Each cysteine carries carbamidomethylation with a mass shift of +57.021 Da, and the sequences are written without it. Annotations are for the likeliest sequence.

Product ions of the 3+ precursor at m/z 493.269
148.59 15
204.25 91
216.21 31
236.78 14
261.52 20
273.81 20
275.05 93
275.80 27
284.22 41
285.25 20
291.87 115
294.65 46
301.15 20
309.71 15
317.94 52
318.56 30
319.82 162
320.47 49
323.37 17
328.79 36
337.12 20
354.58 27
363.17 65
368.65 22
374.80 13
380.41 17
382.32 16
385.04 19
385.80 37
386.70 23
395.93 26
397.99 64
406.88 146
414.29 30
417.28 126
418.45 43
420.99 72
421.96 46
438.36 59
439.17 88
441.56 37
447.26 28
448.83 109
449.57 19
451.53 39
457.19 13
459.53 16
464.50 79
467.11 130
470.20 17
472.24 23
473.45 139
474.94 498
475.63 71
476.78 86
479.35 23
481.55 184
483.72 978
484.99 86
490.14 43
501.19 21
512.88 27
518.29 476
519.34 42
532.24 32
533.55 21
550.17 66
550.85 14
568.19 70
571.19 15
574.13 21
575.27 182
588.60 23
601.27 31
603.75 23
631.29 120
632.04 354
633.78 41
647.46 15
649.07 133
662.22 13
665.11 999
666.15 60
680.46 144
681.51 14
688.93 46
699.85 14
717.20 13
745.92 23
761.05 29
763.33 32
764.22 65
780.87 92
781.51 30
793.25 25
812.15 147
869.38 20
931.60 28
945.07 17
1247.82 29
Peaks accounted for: 275.05: y2 +KK; 473.45: y8(2+); 575.27: y10(2+) +GF; 632.04: y11(2+) +L; 688.93: y12(2+) +N; 216.21: b2 +TN; 601.27: y5-NH3
Call: TNLGFEVVDEVKK (90%)
Molecular formula: C66H108N16O22; Backbone bonds with an ion: 5 of 12; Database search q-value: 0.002; Precursor neutral mass: 1476.785 Da; Residues whose order the peaks leave open: G4-F5, E6-V11

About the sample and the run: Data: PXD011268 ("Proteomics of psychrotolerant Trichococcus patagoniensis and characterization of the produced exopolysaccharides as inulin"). Origin (species): Trichococcus patagoniensis. Experimental condition: strain: DSM 18806T; material: cells; treatment: growth at 30 °C; extract: French press lysate, in-gel tryptic digest; fraction: gel slice c. The digestion used trypsin. For these measurements the instrument was LTQ Orbitrap and fragmentation was done by CID. Fragment m/z values are accurate only to about 0.5.